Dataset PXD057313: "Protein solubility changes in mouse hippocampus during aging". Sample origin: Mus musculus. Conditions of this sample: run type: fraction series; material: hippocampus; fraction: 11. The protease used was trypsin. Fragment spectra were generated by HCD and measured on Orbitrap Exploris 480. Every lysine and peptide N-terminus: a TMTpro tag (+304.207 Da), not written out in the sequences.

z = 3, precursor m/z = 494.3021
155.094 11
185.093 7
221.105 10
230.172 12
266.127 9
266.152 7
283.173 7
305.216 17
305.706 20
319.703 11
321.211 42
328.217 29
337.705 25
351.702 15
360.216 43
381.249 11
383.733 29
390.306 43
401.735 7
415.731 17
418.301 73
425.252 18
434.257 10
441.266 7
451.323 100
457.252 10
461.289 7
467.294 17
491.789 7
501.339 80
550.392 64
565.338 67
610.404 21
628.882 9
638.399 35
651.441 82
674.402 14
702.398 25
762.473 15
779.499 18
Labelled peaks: 451.323 [y1], 651.441 [y3], 501.339 [b2-CH4SO], 418.301 [b1], 565.338 [b2], 550.392 [y2], 390.306 [a1], 638.399 [b3-CH4SO], 702.398 [b3], 779.499 [y4], 415.731 [b4^2], 305.216 [cleaved tag], 762.473 [y4-NH3], 351.702 [b3^2], 674.402 [a3], 381.249 [y4-H2O^2], 457.252 [b5-H2O^2], 266.127 [int(HQ)]
Candidates:
  IM(ox)HQTVK (prob. 99%)
PTMs: oxidation on M2
Elemental formula: C53[13C]14H115N13[15N]4O17S
Calculated mass: 1479.8729 Da
Share of listed intensity explained: 66%
Cleavages seen: 6 of 6
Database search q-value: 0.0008